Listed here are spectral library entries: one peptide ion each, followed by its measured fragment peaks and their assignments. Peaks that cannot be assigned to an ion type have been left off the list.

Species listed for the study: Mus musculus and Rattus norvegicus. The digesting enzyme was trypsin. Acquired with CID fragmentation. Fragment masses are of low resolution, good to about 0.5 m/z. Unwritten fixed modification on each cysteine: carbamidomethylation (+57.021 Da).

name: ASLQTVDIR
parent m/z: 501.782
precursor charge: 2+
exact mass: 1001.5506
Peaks
254.12		0.232 "b3-H2O",
288.14		0.794 "y2",
357.22		0.097 "y6-H2O 2+",
366.19		0.082 "y6 2+",
400.18		0.140 "b4",
403.19		0.324 "y3",
413.77		0.528 "y7-H2O 2+",
422.68		0.366 "y7 2+",
457.34		0.177 "y8-H2O 2+",
466.27		0.139 "y8 2+",
600.15		0.135 "b6",
603.34		1.000 "y5",
697.34		0.218 "b7-H2O",
713.37		0.201 "y6-H2O",
715.30		0.175 "b7",
731.38		0.478 "y6",
844.45		0.091 "y7"
Assignment confidence: 0.98

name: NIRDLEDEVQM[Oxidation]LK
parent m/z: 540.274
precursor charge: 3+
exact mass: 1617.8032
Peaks
200.10		0.123 "a2",
371.18		0.115 "b6 2+",
407.23		0.245 "y3",
428.93		0.190 "b7 2+",
439.76		0.231 "y7 2+",
471.29		0.132 "a4",
493.34		0.423 "b8 2+",
499.25		0.091 "b4",
517.26		0.268 "y4-H2O",
606.70		0.086 "b10 2+",
612.31		0.166 "b5",
634.32		0.566 "y5",
635.31		0.168 "y5 isotope",
680.51		0.184 "b11 2+",
696.66		1.000 "y11 2+",
736.77		0.089 "b12 2+",
741.34		0.367 "b6",
742.42		0.120 "b6 isotope",
763.38		0.151 "y6",
856.40		0.114 "b7",
878.42		0.192 "y7",
879.41		0.093 "y7 isotope",
985.46		0.260 "b8",
986.44		0.098 "b8 isotope"
Assignment confidence: 0.99

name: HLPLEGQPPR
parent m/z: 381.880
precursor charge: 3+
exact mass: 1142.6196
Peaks
175.06		0.390 "y1",
233.23		0.153 "b2-H2O",
251.12		0.088 "b2",
272.15		0.147 "y2",
277.64		0.145 "y5 2+",
295.62		0.309 "b5 2+",
324.12		0.533 "b6 2+",
348.05		0.085 "b3",
351.10		0.456 "y3-H2O",
352.29		0.096 "y3-H2O isotope",
461.30		0.634 "b4",
480.31		0.089 "y4-NH3",
497.35		0.097 "y4",
554.41		0.173 "y5",
590.35		1.000 "b5",
647.44		0.124 "b6",
775.35		0.116 "b7"
Assignment confidence: 0.99

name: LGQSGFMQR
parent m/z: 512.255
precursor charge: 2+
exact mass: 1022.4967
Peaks
299.16		0.099 "b3",
303.18		0.183 "y2",
386.21		0.112 "b4",
418.21		0.689 "y7-H2O 2+",
434.20		0.398 "y3",
443.19		0.090 "b5",
581.24		0.296 "y4",
638.30		0.858 "y5",
725.36		1.000 "y6",
910.42		0.210 "y8"
Assignment confidence: 0.99